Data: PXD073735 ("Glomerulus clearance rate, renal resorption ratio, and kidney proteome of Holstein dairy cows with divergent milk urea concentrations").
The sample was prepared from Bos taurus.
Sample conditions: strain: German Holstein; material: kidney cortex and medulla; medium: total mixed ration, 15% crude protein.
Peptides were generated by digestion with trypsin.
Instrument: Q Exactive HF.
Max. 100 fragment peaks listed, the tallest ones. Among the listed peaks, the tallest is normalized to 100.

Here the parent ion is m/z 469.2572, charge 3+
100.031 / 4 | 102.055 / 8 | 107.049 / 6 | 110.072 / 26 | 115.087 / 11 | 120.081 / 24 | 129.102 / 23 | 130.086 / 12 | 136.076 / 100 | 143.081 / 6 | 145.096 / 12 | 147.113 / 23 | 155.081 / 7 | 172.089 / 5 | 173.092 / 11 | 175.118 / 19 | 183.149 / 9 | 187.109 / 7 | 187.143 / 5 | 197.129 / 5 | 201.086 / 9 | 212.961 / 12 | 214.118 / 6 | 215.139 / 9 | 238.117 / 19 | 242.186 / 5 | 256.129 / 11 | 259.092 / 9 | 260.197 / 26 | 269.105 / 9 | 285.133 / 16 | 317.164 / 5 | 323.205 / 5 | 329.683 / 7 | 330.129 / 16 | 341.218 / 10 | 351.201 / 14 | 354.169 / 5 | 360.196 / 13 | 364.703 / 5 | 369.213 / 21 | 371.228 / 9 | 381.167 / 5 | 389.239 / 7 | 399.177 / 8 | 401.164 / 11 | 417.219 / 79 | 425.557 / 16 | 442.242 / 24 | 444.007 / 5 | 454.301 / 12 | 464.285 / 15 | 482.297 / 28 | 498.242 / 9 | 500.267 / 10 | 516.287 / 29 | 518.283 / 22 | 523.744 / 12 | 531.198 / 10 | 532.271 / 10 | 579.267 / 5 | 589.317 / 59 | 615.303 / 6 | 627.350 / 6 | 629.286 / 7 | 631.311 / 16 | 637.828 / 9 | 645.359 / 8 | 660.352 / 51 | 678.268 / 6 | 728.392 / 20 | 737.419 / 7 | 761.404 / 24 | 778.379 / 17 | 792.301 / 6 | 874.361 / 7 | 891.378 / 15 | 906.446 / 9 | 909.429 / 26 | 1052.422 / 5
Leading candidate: LPGTIYTAAEEIK
Confidence: high
Theoretical neutral mass: 1404.7500 Da
Precursor error: -0.2 ppm
Bonds covered: 9 of 12
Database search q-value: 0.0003
Precursor neutral mass: 1404.750 Da
Matched peaks: 102.055 = Imm-E, 115.087 = internal AA-28, 129.102 = y1-18, 130.086 = y1-17, 136.076 = Imm-Y, 143.081 = internal AA, 145.096 = internal TA-28, 147.113 = y1, 155.081 = internal PG, 173.092 = internal TA, 183.149 = a2, 187.143 = internal TI-28, 197.129 = internal TI-18, 201.086 = internal AE, 215.139 = internal TI, 238.117 = internal PGT-18, 242.186 = y2-18, 256.129 = internal PGT, 259.092 = internal EE, 260.197 = y2, 330.129 = internal AEE, 341.218 = a4, 351.201 = b4-18, 369.213 = b4, 371.228 = y3-18, 389.239 = y3, 401.164 = internal AAEE, 454.301 = a5, 464.285 = b5-18, 482.297 = b5, 500.267 = y4-18, 518.283 = y4, 589.317 = y5, 627.350 = b6-18, 637.828 = y12-18^2+, 645.359 = b6, 660.352 = y6, 728.392 = b7-18, 761.404 = y7
Probable second peptide in the scan: VNFHMFDVGGQR, 3+, precursor 469.56. Ions: 175.118 = y1, 214.118 = b2, 360.196 = y3, 417.219 = y4, 498.242 = b4, 516.287 = y5, 629.286 = b5, 631.311 = y6, 778.379 = y7, 891.378 = b7, 909.429 = y8